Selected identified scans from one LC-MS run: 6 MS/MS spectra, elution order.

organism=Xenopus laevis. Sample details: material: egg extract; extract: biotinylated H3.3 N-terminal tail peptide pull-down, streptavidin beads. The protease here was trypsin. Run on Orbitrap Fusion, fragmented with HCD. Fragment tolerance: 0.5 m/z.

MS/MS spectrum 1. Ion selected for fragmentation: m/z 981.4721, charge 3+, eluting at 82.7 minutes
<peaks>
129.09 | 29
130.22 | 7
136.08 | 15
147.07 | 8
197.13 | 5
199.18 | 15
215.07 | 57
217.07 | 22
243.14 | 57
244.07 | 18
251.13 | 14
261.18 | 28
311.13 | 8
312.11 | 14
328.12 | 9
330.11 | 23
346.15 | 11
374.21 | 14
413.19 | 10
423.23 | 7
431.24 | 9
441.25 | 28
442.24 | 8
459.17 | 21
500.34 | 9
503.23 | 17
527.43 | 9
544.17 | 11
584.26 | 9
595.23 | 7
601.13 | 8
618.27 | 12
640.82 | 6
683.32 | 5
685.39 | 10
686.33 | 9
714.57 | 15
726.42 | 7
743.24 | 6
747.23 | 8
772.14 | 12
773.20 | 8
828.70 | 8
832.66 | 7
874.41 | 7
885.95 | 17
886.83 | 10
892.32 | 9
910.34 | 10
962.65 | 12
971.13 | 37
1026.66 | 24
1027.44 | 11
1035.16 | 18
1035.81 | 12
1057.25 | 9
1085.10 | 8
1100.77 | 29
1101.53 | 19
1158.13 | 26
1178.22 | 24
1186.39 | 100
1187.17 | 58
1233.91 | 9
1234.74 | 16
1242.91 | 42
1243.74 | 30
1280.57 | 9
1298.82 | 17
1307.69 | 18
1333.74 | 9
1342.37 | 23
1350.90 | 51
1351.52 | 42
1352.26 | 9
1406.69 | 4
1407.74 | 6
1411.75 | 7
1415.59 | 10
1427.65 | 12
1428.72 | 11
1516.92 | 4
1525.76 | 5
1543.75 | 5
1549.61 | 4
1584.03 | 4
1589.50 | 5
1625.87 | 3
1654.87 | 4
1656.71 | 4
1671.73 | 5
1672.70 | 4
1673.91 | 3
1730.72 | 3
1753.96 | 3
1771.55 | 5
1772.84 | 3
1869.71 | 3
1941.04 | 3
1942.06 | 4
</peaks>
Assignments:
147.07,y1 +K
261.18,y2 +N
374.21,y3 +I
503.23,y4 +E
618.27,y5 +D
747.23,y6 +E
910.34,y7 +Y
1280.57,y10 +KNK
640.82,y10++
1427.65,y11 +F
714.57,y11++
1671.73,y13 +ED
885.95,y14++ +V
1941.04,y16 +GL
971.13,y16++
1035.16,y17++ +Q
1100.77,y18++ +M
1186.39,y20++ +GN
1242.91,y21++ +L
828.70,y21+++
1350.90,y23++ +SE
1415.59,y24++ +E
243.14,b2 +LE
330.11,b3 +S
459.17,b4 +E
743.24,b7 +LGN
874.41,b8 +M
129.09,y1-H2O
892.32,y7-H2O
1525.76,y12-NH3
312.11,b3-H2O
441.25,b4-H2O
1772.84,b16-H2O
215.07,a2
772.14,y12++ or y19+++
136.08,immonium Y
442.24,b4-H2O isotope
1428.72,y11 isotope
1672.70,y13 isotope
1942.06,y16 isotope
ID: LESELGNMQGLVEDFKNKYEDEINK
Assignment confidence: confident, 99%
Modified residues: none | Species: Xenopus laevis | Order not fixed by the main ion series: G6-N7, G10-L11, E13-D14, K16-K18

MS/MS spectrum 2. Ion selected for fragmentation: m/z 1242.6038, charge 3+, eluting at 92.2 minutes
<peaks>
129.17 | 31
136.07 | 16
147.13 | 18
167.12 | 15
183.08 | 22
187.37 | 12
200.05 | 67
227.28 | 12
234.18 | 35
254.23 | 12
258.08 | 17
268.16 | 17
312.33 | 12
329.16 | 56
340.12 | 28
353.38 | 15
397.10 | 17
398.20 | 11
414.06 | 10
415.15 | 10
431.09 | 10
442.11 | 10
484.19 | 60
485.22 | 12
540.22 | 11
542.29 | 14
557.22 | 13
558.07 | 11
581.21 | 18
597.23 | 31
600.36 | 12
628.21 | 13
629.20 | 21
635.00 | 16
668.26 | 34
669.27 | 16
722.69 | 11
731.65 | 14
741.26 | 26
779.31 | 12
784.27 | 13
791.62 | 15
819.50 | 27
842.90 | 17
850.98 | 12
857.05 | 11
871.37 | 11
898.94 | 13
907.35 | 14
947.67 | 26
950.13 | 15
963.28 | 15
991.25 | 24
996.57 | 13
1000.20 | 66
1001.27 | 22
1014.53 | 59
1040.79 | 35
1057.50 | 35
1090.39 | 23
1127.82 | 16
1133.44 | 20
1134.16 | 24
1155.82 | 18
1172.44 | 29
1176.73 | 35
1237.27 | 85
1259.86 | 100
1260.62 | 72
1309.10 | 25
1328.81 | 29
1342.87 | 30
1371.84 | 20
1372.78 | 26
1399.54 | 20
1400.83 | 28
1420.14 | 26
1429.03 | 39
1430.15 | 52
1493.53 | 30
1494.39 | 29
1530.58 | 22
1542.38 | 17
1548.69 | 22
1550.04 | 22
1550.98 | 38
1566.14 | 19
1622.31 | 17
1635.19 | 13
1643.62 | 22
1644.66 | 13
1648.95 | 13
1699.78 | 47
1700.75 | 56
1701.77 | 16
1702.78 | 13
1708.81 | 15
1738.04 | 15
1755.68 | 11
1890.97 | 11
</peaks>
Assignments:
147.13,y1 +K
234.18,y2 +S
397.10,y3 +Y
484.19,y4 +S
597.23,y5 +I
668.26,y6 +A
1172.44,y10
1699.78,y15
947.67,y17++ +GH
1040.79,y19++ +SV
1090.39,y20++ +V
1259.86,y23++ +PIE
1371.84,y25++ +SH
1429.03,y26++ +N
1493.53,y27++ +E
1550.04,y28++ +L
1057.50,y29+++ +A
1133.44,y31+++ +LD
200.05,b2 +AQ
329.16,b3 +E
442.11,b4 +L
557.22,b5 +D
628.21,b6 +A
741.26,b7 +L
129.17,y1-H2O
183.08,b2-NH3
540.22,b5-NH3
1530.58,b14-NH3
136.07,immonium Y
485.22,y4 isotope
669.27,y6 isotope
1700.75,y15 isotope
ID: AQELDALENSHPIEVSVGHPSEVDEIFDAISYSK
Assignment confidence: confident, 99%
Modified residues: none | Order not fixed by the main ion series: A1-Q2, S10-H11, P12-E14, S16-V17, G18-H19, P20-D24, E25-D28

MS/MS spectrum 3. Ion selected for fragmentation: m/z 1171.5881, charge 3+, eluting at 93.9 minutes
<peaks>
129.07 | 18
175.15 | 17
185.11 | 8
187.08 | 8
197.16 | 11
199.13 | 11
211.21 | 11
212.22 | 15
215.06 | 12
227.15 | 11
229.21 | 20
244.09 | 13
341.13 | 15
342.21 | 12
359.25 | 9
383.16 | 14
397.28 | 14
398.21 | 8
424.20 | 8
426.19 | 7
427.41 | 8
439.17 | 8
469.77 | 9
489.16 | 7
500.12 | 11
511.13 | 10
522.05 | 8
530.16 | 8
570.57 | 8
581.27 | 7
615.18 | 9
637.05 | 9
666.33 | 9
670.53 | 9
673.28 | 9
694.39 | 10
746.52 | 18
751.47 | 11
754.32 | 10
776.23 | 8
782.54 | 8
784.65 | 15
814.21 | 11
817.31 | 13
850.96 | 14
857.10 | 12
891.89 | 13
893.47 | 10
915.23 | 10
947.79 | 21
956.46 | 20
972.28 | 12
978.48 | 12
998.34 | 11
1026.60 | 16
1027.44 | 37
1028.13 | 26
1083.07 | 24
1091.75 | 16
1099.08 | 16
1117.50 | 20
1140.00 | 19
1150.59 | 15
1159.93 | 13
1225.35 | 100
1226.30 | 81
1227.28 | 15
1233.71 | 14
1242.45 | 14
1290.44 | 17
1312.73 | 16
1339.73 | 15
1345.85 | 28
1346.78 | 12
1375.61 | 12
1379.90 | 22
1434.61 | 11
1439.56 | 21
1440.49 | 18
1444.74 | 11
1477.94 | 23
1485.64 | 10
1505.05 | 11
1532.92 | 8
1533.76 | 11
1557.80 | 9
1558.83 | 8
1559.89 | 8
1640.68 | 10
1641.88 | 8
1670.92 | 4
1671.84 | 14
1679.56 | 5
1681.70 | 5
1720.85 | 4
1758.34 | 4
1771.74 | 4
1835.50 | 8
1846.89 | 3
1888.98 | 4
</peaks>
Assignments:
175.15,y1 +R
212.22,y3++ +FT
746.52,y6 +HSV
1117.50,y9 +QKD
1345.85,y11 +LD
1444.74,y12 +V
1670.92,y14 +II
1027.44,y18++
1091.75,y19++ +E
1225.35,y22++ +PGL
817.31,y22+++
1532.92,y28++
215.06,b2 +IT
581.27,b11++
197.16,b2-H2O
187.08,a2
978.48,b19++ or y17++
1557.80,b15 or y13
1346.78,y11 isotope
ID: ITFSGEGDQEPGLEPGDIIIVLDQKDHSVFTR
Assignment confidence: fairly confident, 90%
Modified residues: none | Species: Xenopus laevis | Order not fixed by the main ion series: I1-T2, F3-S4, G5-E10, G12-L13, P15-I18, L22-D23, Q24-D26, H27-V29, F30-T31

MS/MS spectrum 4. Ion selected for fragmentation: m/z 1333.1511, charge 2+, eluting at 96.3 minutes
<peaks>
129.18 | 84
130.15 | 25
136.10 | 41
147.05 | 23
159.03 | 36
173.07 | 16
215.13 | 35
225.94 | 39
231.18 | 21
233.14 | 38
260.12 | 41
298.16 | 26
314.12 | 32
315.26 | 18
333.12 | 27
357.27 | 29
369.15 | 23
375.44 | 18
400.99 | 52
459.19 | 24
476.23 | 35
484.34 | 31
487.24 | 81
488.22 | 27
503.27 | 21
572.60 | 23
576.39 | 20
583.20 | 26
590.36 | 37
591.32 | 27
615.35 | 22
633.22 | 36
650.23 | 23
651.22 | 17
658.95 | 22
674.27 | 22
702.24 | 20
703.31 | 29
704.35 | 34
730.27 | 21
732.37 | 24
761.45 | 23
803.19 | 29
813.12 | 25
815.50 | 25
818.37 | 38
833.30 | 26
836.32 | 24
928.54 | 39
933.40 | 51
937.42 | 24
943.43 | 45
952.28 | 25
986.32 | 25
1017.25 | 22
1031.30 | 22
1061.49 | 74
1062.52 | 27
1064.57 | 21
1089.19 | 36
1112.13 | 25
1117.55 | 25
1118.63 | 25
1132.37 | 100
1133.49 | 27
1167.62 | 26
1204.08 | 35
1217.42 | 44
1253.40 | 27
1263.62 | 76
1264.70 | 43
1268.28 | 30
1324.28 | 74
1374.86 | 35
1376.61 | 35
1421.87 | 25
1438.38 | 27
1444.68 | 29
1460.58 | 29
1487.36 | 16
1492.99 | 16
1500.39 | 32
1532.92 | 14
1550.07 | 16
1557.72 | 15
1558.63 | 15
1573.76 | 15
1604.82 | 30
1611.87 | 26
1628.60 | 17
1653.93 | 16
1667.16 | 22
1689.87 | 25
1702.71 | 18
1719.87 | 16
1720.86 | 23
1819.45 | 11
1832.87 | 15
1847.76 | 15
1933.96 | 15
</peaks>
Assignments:
147.05,y1 +K
260.12,y2 +I
503.27,y5 +GAD
590.36,y6 +S
703.31,y7 +L
818.37,y8 +D
933.40,y9 +D
1061.49,y10 +K
1263.62,y12 +MA
1376.61,y13 +I
1604.82,y15 +DL
1719.87,y16 +D
1832.87,y17 +L
1933.96,y18 +T
1017.25,y19++ +V
1167.62,y22++ +ADD
1217.42,y23++ +V
233.14,b2 +MT
633.22,b6
732.37,b7 +V
833.30,b8 +T
1847.76,b17
357.27,y3-H2O
215.13,b2-H2O
314.12,b3-H2O
1132.37,y11 or y21++
1324.28,precursor-H2O++
1062.52,y10 isotope
1264.70,y12 isotope
ID: MTVADDVTLDDLIMAKDDLSGADIK
Assignment confidence: confident, 99%
Modified residues: none | Species: Xenopus laevis | Order not fixed by the main ion series: M1-T2, A4-D6, D11-L12, M14-A15, G21-D23

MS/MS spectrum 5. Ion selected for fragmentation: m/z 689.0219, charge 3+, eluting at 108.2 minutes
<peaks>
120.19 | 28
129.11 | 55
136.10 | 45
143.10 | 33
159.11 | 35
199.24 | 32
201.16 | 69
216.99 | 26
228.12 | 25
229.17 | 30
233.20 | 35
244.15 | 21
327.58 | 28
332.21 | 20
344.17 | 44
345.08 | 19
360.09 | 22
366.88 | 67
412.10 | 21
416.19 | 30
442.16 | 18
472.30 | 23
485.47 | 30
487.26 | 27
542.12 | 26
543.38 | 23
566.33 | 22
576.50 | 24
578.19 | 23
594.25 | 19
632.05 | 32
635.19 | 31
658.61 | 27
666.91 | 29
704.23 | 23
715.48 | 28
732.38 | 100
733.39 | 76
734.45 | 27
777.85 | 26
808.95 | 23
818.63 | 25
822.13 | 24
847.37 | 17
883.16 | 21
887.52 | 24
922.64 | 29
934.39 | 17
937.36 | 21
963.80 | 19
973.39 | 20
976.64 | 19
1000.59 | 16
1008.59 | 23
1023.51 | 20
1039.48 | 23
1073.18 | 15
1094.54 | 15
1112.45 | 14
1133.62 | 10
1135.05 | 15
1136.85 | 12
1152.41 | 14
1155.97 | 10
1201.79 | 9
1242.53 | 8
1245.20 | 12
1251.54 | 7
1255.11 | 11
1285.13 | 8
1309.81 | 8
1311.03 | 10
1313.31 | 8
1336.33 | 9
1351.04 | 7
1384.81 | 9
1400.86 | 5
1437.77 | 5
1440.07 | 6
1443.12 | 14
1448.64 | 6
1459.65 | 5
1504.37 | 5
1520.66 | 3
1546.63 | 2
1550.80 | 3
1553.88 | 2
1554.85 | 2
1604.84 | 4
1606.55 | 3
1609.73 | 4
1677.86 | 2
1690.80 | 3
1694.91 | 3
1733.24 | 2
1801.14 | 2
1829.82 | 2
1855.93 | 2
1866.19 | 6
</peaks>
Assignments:
159.11,y3++ +VAK
578.19,y6 +GFG
635.19,y7 +G
732.38,y8 +P
366.88,y8++
704.23,y14++
229.17,b2 +DL
344.17,b3 +D
937.36,b8
1008.59,b9 +A
129.11,y1-H2O
1604.84,y16-H2O
658.61,b12-H2O++
1829.82,b18-H2O
201.16,a2
120.19,immonium F
136.10,immonium Y
ID: DLDVSEYDAVIIPGGFGVAK
Assignment confidence: confident, 98%
Modified residues: none | Species: Xenopus laevis | Order not fixed by the main ion series: D1-L2, V4-E6, Y7-D8, V10-I12, G15-G17, V18-K20

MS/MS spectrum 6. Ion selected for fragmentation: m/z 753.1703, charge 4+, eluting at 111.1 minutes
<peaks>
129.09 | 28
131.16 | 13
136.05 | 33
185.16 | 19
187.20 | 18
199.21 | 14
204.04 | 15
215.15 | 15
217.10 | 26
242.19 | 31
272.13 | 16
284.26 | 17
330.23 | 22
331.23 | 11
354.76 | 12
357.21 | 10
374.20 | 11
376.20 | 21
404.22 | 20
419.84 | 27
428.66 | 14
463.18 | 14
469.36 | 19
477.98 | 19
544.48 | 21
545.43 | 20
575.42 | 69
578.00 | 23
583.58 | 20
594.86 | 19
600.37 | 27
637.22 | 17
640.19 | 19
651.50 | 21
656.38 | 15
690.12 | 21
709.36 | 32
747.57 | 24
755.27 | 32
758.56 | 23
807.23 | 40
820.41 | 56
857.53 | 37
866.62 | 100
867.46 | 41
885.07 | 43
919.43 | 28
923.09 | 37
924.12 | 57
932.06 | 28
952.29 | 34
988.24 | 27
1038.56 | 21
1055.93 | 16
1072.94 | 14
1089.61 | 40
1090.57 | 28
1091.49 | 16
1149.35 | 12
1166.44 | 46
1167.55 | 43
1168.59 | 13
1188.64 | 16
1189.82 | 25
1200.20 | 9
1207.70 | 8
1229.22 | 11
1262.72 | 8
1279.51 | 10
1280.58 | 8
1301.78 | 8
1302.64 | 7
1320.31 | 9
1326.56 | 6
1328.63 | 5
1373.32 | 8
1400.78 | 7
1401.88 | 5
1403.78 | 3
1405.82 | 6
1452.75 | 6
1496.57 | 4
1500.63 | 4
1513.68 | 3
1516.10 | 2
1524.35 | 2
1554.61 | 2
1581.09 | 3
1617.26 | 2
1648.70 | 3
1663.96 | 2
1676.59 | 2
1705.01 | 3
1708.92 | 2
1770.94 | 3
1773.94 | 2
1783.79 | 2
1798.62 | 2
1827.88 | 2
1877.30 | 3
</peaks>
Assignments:
272.13,y2 +PR
187.20,y3++ +T
600.37,y5 +VQ
820.41,y7 +GY
919.43,y8 +V
1089.61,y10 +GI
1188.64,y11 +V
594.86,y11++
1301.78,y12 +I
651.50,y12++
1400.78,y13 +V
357.21,b3 +KEV
656.38,b6 +VEA
755.27,b7 +V
428.66,b8++ +T
1708.92,b16
952.29,b18-H2O++
136.05,immonium Y
1090.57,y10 isotope
1302.64,y12 isotope
1401.88,y13 isotope
ID: KEVVEAVTVVETPPMVIVGIVGYVQTPR
Assignment confidence: confident, 99%
Modified residues: none | Order not fixed by the main ion series: K1-V3, V4-A6, V9-M15, G19-I20, G22-Y23, V24-Q25, P27-R28